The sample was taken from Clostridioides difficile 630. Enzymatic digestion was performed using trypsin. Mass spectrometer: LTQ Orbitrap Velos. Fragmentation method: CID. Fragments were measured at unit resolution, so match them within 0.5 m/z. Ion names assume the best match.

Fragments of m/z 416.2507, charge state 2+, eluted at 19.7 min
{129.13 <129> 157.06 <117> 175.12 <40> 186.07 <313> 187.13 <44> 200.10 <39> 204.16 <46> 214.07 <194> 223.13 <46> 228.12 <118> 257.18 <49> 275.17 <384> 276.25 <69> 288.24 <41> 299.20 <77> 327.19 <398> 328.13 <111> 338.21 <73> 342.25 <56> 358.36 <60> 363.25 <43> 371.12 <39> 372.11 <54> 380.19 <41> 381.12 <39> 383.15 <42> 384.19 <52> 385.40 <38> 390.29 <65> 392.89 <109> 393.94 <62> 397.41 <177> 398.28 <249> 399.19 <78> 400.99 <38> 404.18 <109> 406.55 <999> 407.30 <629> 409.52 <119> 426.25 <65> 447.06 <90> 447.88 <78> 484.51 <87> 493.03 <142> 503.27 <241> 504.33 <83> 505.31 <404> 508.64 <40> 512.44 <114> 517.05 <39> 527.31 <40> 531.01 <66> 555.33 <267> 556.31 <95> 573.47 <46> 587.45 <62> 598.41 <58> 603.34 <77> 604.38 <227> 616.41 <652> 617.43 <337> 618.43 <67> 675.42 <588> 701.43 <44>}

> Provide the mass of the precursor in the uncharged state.
In daltons, 830.487, from (m/z − 1.00728) × 2.

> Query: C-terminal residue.
K = lysine.

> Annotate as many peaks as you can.
204.16: y2, 505.31: y5, 604.38: y6, 675.42: y7, 157.06: b2, 228.12: b3, 327.19: b4, 426.25: b5, 527.31: b6, 186.07: y2-18, 288.24: y3-17, 200.10: a3, 299.20: a4, 398.28: a5, 129.13: a2 or y1-18

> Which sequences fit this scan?
GVAVVTTGK (confidence 0.99)

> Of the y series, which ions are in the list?
y2, y5, y6 and y7.

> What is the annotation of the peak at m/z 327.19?
The peak at m/z 327.19 is b4: the first 4 residues (GVAV), charge 1+.

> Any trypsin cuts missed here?
Zero missed sites.

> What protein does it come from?
Glycine reductase complex component B subunits alpha and beta (Selenoprotein PB alpha/beta) (grdE, Q185M5), residues 99 to 107.